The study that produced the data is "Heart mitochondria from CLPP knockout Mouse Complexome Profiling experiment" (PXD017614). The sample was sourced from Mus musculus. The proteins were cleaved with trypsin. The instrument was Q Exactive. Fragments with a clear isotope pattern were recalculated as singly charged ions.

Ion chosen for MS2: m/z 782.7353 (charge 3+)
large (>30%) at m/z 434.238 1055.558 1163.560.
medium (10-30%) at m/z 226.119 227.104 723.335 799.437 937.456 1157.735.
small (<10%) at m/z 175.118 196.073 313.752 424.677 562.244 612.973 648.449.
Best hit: AREATQAVLDKPETLSSDASTR
Confidence: 90%
PTMs: none | Backbone bonds with an ion: 6 of 21 | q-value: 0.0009 | Source protein: Very long-chain specific acyl-CoA dehydrogenase, mitochondrial (Acadvl, P50544) | Neutral mass: 2345.184 Da | Peptide ends: one end was not made by the enzyme | Order not fixed by the main ion series: A1-D10, P12-E13, T14-L15, S16-D18, A19-T21
Peak annotations: y1 at 175.118 | int PE at 227.104 | y4 at 434.238 | y7 at 723.335 | y9 at 937.456 | b10 at 1055.558 | y11 at 1163.560